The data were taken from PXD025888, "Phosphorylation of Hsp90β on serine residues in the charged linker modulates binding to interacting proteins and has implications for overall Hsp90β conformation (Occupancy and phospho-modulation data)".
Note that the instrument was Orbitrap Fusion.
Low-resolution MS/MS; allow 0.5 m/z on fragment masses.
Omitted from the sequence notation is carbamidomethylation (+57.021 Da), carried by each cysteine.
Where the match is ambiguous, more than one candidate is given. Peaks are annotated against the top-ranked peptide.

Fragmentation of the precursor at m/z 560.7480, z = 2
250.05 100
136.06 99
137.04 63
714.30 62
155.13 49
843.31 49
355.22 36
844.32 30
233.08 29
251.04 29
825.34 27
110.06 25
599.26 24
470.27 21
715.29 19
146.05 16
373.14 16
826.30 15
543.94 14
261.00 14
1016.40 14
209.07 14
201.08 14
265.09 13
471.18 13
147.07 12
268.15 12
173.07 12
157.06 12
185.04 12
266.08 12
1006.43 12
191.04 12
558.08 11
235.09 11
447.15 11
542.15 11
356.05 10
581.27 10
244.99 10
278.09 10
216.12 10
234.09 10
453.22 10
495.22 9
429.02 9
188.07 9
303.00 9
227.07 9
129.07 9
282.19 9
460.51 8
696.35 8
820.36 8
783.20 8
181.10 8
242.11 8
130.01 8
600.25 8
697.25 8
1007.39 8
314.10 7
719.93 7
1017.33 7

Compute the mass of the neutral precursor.
The m/z less the proton mass (1.00728), all multiplied by 2, is 1119.481 Da.

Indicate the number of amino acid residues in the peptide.
Residue count: 9.

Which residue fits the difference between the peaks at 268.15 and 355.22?
A residue mass of 87.03, that of serine (S), matches the observed gap of 87.07.

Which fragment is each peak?
155.13,y1
268.15,y2
355.22,y3
470.27,y4
599.26,y5
714.30,y6
843.31,y7
1006.43,y8
278.09,b2
453.22,y4-NH3
581.27,y5-H2O
696.35,y6-H2O
261.00,b2-NH3
250.05,a2
136.06,imm. Y
356.05,y3 M+1
600.25,y5 M+1
715.29,y6 M+1
844.32,y7 M+1
1007.39,y8 M+1

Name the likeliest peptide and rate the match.
NYEDEDSLK(+8.01)
Certainty: 0.99
Close rivals: none close